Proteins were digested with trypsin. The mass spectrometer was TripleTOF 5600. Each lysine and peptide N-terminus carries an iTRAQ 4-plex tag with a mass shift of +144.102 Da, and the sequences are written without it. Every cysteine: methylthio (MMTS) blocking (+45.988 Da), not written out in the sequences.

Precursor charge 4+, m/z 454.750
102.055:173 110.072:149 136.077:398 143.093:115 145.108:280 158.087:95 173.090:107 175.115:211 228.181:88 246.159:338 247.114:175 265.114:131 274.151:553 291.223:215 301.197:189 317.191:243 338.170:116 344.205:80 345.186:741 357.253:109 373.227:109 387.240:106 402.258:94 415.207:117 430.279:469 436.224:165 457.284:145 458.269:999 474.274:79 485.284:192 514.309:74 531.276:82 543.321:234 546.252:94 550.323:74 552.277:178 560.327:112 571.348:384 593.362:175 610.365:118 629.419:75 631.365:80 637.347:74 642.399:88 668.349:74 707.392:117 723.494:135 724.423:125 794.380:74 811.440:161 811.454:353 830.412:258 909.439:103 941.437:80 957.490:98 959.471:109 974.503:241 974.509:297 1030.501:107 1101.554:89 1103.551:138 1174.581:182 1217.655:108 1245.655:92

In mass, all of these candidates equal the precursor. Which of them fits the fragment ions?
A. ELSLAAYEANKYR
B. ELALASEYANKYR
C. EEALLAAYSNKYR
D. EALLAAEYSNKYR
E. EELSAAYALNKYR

(D)
b and y ions matched: 5 for A, 9 for B, 6 for C, 13 for D and 4 for E.

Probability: 99%
Ion assignments:
102.055  imm E
136.077  imm Y
145.108  cleaved tag
175.115  y1
246.159  a1
274.151  b1
317.191  a2
345.186  b2
430.279  a3
458.269  b3
474.274  internal SNK
552.277  y7(2+)
571.348  b4
593.362  y3-NH3
610.365  y3
642.399  b5
707.392  y4-NH3
724.423  y4
811.454  y5
957.490  y6-NH3
974.509  y6
1103.551  y7
1174.581  y8
1245.655  y9